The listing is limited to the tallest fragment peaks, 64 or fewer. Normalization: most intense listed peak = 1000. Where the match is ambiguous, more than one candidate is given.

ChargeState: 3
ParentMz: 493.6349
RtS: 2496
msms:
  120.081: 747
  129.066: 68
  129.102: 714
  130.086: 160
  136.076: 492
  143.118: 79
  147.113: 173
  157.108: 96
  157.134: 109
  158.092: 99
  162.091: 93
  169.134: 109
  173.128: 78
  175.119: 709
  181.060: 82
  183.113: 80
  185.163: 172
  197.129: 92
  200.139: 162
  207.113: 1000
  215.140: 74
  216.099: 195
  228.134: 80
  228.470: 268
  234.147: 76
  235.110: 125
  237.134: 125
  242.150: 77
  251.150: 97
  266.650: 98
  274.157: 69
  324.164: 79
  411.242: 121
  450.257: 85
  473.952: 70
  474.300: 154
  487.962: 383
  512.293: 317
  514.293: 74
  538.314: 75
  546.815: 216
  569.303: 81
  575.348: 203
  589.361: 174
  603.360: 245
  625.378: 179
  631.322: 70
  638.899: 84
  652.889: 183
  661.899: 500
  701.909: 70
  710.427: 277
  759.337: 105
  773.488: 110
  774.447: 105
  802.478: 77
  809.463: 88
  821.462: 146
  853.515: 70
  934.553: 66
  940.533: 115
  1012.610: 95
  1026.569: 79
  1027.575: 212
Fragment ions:
y1-H2O+	157.108
y1-NH3+	158.092
y1+	175.119
b4++	234.147
b2-NH3+	237.134
b5-NH3++	274.157
b4-NH3+	450.257
y4+	474.300
prec-NH3+++	487.962
b10++	546.815
y5+	575.348
b11++	603.360
b12++	652.889
y12++	661.899
b7-NH3+	774.447
y7+	802.478
y9+	1012.610
Rank 1: RPGRPLNITSLVR - very high
Modified residues: none; Elemental formula: C64H115N23O17; Mass error: -0.8 ppm; Intensity explained: 30%; Protein's organism: Homo sapiens; Neutral mass: 1477.883 Da

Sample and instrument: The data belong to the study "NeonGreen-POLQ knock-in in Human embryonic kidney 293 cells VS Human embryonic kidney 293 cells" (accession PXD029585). Organism: Homo sapiens. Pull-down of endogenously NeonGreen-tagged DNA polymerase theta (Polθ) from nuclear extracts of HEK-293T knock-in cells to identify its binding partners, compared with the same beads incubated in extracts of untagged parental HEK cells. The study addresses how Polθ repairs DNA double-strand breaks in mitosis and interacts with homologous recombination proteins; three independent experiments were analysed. Conditions of this sample: strain: HEK-293T; material: nuclear extract; extract: mNeonGreen-Trap immunoprecipitation. Digestion: trypsin. Fragment spectra were generated by HCD and measured on Orbitrap Exploris 480.